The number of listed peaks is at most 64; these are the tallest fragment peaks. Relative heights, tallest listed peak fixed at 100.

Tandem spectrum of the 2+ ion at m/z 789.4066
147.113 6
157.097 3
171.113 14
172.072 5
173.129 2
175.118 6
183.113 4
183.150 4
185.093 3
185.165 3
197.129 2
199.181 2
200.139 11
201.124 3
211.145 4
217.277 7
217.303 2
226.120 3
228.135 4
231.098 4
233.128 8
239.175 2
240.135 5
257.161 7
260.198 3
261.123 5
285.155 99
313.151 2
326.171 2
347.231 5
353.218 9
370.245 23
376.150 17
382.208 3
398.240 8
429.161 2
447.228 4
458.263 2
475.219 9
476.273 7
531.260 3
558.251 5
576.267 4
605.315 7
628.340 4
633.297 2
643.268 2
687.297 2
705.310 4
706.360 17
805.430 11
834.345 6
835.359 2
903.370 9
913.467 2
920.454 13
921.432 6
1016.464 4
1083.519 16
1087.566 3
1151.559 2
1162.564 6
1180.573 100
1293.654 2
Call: LGNLPYDVTEESIK [firm]
Formula: C70H112N16O25; Monoisotopic mass: 1576.7985 Da; Precursor error: +0.1 ppm; Matched intensity: 80%; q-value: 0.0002; Organism: Homo sapiens; Measured neutral mass: 1576.799 Da; Specificity: one end was not made by the enzyme; Residues the ladder does not order: L1-G2
Annotation: 147.113 (y1), 171.113 (b2), 172.072 (int GN), 173.129 (int VT-CO), 183.113 (int VT-H2O), 183.150 (int LP-CO), 200.139 (int NL-CO), 201.124 (int VT), 211.145 (int LP), 228.135 (int NL), 231.098 (int TE), 233.128 (int PY-CO), 257.161 (a3), 260.198 (y2), 261.123 (int PY), 285.155 (b3), 347.231 (y3), 370.245 (a4), 376.150 (int PYD), 382.208 (int GNLP), 398.240 (b4), 458.263 (y4-H2O), 475.219 (int PYDV), 476.273 (y4), 576.267 (int PYDVT), 605.315 (y5), 705.310 (int PYDVTE), 706.360 (y6), 805.430 (y7), 920.454 (y8), 1083.519 (y9), 1162.564 (y10-H2O), 1180.573 (y10), 1293.654 (y11)

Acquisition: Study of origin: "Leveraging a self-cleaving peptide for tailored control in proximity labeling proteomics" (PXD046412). Sampled organism(s): Homo sapiens. Recorded for this sample: material: cells; extract: streptavidin pull-down of biotinylated proteins. Proteins were proteolysed with trypsin. Instrument = Q Exactive HF. Fragments with a clear isotope pattern were recalculated as singly charged ions.